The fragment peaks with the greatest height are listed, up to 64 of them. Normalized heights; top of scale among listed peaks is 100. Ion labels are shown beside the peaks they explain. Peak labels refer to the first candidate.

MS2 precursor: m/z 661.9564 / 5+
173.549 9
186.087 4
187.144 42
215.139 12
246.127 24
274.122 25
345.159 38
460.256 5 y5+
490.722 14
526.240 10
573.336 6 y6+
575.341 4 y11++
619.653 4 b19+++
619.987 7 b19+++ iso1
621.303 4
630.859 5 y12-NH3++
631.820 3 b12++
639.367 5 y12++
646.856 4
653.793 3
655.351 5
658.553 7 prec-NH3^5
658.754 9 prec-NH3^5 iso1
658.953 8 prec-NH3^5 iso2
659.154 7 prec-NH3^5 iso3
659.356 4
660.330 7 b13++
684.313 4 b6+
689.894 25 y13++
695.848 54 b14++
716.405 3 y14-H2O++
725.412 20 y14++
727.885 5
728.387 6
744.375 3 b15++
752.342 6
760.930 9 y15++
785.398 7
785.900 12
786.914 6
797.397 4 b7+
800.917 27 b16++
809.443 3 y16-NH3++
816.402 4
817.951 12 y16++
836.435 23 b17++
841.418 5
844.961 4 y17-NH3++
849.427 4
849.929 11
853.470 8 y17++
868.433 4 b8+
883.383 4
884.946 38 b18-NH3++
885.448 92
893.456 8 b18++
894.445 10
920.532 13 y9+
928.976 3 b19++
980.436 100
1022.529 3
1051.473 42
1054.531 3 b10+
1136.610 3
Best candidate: C[+39.9949]REALAIAVSHAGAPIANAATQTKPLHIGNAAK [leaning]

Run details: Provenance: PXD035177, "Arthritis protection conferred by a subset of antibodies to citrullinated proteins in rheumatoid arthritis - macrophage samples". Species sampled: Mus musculus. Sample details: material: macrophage protein extract; treatment: LPS stimulation overnight; dose: 500 ng/ml LPS; extract: immunoprecipitation with biotinylated monoclonal antibody. For digestion, trypsin was used. The instrument was Orbitrap Fusion Lumos, and the fragmentation method was HCD.